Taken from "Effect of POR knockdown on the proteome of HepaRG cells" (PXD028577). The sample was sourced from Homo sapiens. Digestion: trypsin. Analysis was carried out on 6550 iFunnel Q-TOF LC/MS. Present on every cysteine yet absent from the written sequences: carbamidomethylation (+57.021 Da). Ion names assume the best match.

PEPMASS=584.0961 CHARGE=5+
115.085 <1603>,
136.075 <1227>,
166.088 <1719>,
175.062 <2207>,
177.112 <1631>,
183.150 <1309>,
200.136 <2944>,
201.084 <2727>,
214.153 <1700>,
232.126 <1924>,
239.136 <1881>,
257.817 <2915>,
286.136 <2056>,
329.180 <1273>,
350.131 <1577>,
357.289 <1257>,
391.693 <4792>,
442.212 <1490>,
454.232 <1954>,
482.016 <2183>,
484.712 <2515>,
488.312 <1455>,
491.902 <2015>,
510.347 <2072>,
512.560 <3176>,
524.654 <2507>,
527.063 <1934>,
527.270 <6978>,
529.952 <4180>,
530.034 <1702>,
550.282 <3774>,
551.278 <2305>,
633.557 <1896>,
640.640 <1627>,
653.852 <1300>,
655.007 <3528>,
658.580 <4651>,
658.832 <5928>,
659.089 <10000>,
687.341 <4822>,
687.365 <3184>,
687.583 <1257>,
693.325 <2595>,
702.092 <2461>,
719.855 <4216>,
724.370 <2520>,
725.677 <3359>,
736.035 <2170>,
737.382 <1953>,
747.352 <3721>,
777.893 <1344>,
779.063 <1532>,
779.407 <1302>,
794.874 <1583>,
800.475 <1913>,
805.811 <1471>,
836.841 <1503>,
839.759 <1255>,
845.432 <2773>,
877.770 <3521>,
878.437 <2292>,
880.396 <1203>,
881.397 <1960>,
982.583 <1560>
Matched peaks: no ion series assigned
Proposed peptide: unknown